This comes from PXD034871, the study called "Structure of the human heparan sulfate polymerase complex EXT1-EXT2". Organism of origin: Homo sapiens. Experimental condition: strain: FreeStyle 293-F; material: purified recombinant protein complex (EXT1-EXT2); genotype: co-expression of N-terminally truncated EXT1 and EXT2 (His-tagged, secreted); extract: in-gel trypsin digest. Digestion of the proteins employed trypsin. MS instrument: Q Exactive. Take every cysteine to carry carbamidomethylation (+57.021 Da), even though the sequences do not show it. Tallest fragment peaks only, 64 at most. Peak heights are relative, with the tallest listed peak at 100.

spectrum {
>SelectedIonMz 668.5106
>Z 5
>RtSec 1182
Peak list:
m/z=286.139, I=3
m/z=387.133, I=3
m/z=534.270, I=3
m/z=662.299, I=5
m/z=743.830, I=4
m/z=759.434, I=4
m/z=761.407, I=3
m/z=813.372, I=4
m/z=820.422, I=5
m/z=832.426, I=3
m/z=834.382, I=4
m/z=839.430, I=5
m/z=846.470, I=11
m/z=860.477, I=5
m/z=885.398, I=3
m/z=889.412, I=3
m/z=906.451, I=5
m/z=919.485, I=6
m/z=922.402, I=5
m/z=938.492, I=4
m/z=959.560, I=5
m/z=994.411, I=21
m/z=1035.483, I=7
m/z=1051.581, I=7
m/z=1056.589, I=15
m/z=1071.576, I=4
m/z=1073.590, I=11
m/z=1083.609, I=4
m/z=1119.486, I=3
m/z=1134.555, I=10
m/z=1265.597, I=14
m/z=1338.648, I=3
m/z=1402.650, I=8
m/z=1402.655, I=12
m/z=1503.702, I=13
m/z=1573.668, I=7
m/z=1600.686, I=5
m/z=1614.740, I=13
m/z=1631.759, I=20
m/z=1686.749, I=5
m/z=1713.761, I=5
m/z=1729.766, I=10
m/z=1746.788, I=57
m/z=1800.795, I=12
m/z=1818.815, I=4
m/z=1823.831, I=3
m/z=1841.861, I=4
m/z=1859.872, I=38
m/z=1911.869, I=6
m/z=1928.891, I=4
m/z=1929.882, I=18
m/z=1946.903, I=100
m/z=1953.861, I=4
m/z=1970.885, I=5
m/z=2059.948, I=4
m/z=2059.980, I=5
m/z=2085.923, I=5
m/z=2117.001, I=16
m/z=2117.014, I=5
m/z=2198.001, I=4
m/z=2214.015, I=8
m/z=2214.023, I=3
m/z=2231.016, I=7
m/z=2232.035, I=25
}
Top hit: FKCPECTAIDGLSLDQTHMVERSECINK
Confidence in the match: high, 99%
Mods: only the fixed ones
Chemical formula: C138H224N40O48S4
Calculated mass: 3337.5200 Da
Precursor error: -1.0 ppm
Matched intensity: 65%
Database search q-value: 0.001
Source protein: Exostosin-2 (EXT2, Q93063)
Observed mass: 3337.517 Da
Residues the ladder does not order: F1-E5, C6-A8, R22-E24, C25-K28
Labelled peaks: internal-IDG (286.139), internal-CPE (387.133), y4 (534.270), b5 (662.299), y7-NH3 (889.412), y7 (906.451), b8 (994.411), y8 (1035.483), y9 (1134.555), y10 (1265.597), y11 (1402.655), y12 (1503.702), y13-NH3 (1614.740), y13 (1631.759), y14-NH3 (1729.766), y14 (1746.788), b16-NH3 (1818.815), y15-H2O (1841.861), y15 (1859.872), y16-H2O (1928.891), y16-NH3 (1929.882), y16 (1946.903), y17 (2059.980), y18 (2117.014), y19-H2O (2214.023), y19 (2232.035)